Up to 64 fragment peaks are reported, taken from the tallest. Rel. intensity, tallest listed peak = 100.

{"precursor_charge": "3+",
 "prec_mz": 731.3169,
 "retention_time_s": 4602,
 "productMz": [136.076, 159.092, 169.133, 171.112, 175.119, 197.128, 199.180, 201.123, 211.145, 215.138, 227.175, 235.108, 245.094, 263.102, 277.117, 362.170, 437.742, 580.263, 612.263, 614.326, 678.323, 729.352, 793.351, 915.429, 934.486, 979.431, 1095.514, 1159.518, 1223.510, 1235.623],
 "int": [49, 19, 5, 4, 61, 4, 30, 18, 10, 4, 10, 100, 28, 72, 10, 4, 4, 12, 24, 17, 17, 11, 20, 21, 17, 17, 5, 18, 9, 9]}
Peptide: DFVTTEFEPM(ox)WDAADVM(ox)R (prob. 90%)
Calculated mass: 2190.9238 Da
Error: +2.3 ppm
Bond coverage: 7 of 17
Residues whose order the peaks leave open: D1-F2, T4-E8, P9-M10, A13-M17
Peaks accounted for:
y1 175.119
y6 678.323
y7 793.351
y8 979.431
y10 1223.510
y10^2 612.263
b2 263.102
b3 362.170
y6-64 614.326
y7-64 729.352
y8-64 915.429
y10-64 1159.518
y10-64^2 580.263
b2-18 245.094
a2 235.108
int VT 201.123
int EF 277.117
Imm-W 159.092

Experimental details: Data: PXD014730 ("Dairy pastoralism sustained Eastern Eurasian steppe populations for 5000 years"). Ancient dental calculus from individuals at archaeological sites in the Eastern Eurasian steppe was analysed by shotgun proteomics to detect dietary milk proteins. The aim was to date the onset of ruminant and horse dairying across about 5000 years. The enzyme used for digestion was trypsin. For these measurements the instrument was Q Exactive.